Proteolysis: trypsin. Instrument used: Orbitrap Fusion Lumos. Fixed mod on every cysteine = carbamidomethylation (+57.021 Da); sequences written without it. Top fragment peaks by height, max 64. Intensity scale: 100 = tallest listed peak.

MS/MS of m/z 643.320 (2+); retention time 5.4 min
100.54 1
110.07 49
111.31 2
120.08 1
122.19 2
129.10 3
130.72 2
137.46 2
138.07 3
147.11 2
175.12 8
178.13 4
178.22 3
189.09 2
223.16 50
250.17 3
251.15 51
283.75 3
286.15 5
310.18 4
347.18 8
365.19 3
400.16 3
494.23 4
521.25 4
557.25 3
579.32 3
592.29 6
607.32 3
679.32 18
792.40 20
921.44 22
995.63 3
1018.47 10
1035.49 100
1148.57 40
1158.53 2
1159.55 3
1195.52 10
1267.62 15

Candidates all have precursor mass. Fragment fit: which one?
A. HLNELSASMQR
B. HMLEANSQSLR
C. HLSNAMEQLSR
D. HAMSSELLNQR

The answer is A. Ion matches (b and y): 12 for A, 2 for B, 4 for C and 2 for D.

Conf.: 99%
Peak annotations:
immonium H	110.07
y1	175.12
a2	223.16
b2	251.15
y2-NH3	286.15
b3-H2O	347.18
b3	365.19
b4	494.23
y4	521.25
a5	579.32
y5	592.29
b5	607.32
y6	679.32
y7	792.40
y8	921.44
y9	1035.49
y10	1148.57